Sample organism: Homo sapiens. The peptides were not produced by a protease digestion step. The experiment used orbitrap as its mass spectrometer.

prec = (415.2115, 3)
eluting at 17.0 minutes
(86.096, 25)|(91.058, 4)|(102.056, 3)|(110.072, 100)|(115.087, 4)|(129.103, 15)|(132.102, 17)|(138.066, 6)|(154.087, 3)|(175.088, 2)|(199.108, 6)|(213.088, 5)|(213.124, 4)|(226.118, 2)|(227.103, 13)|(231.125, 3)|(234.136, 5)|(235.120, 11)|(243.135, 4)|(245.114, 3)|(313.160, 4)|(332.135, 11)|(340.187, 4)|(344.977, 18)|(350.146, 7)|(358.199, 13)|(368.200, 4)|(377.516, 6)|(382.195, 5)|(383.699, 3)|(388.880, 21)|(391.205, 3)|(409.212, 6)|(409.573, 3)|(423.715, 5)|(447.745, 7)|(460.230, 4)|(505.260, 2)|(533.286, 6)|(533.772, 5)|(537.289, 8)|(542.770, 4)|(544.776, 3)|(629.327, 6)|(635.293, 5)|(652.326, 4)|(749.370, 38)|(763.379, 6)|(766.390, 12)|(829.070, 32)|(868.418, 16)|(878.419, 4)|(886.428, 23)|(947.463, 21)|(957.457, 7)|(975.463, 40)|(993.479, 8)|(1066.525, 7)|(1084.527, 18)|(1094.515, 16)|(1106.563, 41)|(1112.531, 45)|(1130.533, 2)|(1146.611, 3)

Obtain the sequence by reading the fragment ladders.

Neutral mass 1242.613 Da (precursor m/z 415.2115, 3+).

Series: y; read from: C-terminus; start: water plus a proton (19.018):
y1 132.102: +113.084 = L/I
y3 358.199: +226.097 = a gap, perhaps E + P
y5 629.327: +271.128 = a gap, perhaps D + R
y6 766.390: +137.063 = H
y(n) 1106.563: +340.173 = a gap that this step does not resolve
Last y ion to MH+: 137.06 = H

The b series is read from the N-terminus and starts from a proton (1.007):
b2 235.120: +234.113 = a gap, perhaps A + Y, or F + S, or H + P
b3 350.146: +115.026 = D
b(n) 886.428: +536.282 = a gap that this step does not resolve
b(n) 1112.531: +226.103 = a gap, perhaps E + P
How far from the last b ion to MH+ minus water? 113.08 = L/I

Given the precursor mass, the b ion at 235.120 and the y ion at 1106.563 break bonds that are 97.06 apart: P
Given the precursor mass, the b ion at 350.146 and the y ion at 766.390 break bonds that are 128.09 apart: K

Sequence with mass gaps: HPDKH[271.128 Da][226.103 Da]L. L stands for leucine or isoleucine, which have the same mass.

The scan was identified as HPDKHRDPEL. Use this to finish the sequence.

271.128: RD, 271.128 by calculation
226.103: PE, 226.095 by calculation
The peptide's calculated mass is 1242.611 Da.

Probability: 0.99
Fragment annotation: imm(L/I) 86.096, imm(E) 102.056, imm(H) 110.072, y1 132.102, internal PE-CO 199.108, internal PD 213.088, internal PE 227.103, b2 235.120, y2-H2O 243.135, b3-H2O 332.135, y3-H2O 340.187, b3 350.146, y3 358.199, y6++ 383.699, p-H2O+++ 409.212, y7++ 447.745, b4-H2O 460.230, y8++ 505.260, internal DKHR 537.289, y9-H2O++ 544.776, y5 629.327, y6-NH3 749.370, y6 766.390, b7-H2O 868.418, b7 886.428, a9 1084.527, b9-H2O 1094.515, y9 1106.563, b9 1112.531